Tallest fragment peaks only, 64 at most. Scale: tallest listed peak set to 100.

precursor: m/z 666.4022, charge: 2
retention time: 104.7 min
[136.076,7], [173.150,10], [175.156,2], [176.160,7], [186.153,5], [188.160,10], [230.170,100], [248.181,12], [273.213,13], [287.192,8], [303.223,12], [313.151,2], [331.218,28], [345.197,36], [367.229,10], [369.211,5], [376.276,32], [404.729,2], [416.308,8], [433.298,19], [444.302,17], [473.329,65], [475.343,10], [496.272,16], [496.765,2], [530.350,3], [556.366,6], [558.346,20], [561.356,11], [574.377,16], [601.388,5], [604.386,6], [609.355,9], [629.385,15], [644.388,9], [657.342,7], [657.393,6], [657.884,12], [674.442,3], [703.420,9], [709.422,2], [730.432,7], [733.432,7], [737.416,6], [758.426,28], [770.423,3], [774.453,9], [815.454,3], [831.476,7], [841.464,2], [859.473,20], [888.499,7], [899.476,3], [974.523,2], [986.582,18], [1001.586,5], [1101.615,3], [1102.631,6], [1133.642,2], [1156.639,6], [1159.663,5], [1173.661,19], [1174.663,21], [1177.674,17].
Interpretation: [TMT6plex]-TLNAETPK[TMT6plex]
Certainty: very strong, 99%
Not ruled out: n/a
Modified residues: a TMT 6/10/11-plex tag on the N-terminus and a TMT 6/10/11-plex tag on K8 | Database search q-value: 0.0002 | Source protein: 7SK snRNA methylphosphate capping enzyme (MEPCE, Q7L2J0) | Location: 208-215 | Protein's organism: Homo sapiens | Order taken from the database: none
Marked peaks: 230.17 whole tag | 303.22 a1 | 331.22 b1 | 376.28 y1 | 416.31 a2 | 444.30 b2 | 473.33 y2 | 530.35 a3 | 556.37 y3-18 | 558.35 b3 | 574.38 y3 | 601.39 a4 | 629.39 b4 | 657.39 precursor-18(2+) | 657.88 precursor-17(2+) | 703.42 y4 | 730.43 a5 | 758.43 b5 | 774.45 y5 | 831.48 a6 | 841.46 b6-18 | 859.47 b6 | 888.50 y6 | 1001.59 y7
Likely interfering peptide: [TMT6plex]-DPTNLQGK[TMT6plex]/2 at m/z 665.89, with 433.30 y2 | 561.36 y3 | 657.34 b4 | 674.44 y4 | 770.42 b5 | 986.58 y7

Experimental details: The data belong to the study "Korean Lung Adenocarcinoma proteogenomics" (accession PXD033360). The biological material was derived from Homo sapiens. The sample: material: lung tissue; clinical group: never-smoker lung adenocarcinoma without EGFR or ALK alteration; extract: tryptic peptides, high-pH reversed-phase fraction, global proteome; fraction: 19. The enzyme used for digestion was trypsin. The instrument was Q Exactive, and the fragmentation method was HCD.